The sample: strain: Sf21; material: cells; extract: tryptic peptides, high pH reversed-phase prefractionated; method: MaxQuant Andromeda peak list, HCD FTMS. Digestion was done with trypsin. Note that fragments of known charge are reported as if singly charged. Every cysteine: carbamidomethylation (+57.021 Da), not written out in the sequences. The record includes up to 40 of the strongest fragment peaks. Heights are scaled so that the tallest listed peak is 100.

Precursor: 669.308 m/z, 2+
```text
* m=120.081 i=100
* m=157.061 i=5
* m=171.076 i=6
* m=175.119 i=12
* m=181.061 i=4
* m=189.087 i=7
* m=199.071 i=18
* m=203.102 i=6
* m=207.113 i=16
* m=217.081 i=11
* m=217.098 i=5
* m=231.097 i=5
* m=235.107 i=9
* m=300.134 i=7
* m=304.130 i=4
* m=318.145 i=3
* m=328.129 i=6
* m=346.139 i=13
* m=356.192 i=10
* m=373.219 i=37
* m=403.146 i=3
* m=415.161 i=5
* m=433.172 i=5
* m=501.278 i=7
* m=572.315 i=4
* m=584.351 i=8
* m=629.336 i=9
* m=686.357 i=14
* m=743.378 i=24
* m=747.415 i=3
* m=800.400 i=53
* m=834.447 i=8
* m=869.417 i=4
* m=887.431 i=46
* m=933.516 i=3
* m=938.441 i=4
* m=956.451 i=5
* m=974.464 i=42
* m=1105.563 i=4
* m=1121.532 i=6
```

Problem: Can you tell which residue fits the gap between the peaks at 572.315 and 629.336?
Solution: Observed 57.021, residue mass 57.021, matched to glycine (G).

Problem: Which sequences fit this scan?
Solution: ESFSSGGGGAQPTR
Match probability: 99%
Alternatives: none

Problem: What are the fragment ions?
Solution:
175.12: y_1
373.22: y_3
501.28: y_4
572.32: y_5
629.34: y_6
686.36: y_7
743.38: y_8
800.40: y_9
887.43: y_10
974.46: y_11
1121.53: y_12
217.08: b_2
356.19: y_3-NH3
869.42: y_10-H2O
956.45: y_11-H2O
199.07: b_2-H2O
346.14: b_3-H2O
433.17: b_4-H2O
189.09: a_2
207.11: int(SF-CO)
217.10: int(SF-H2O)
235.11: int(SF)
120.08: Imm-F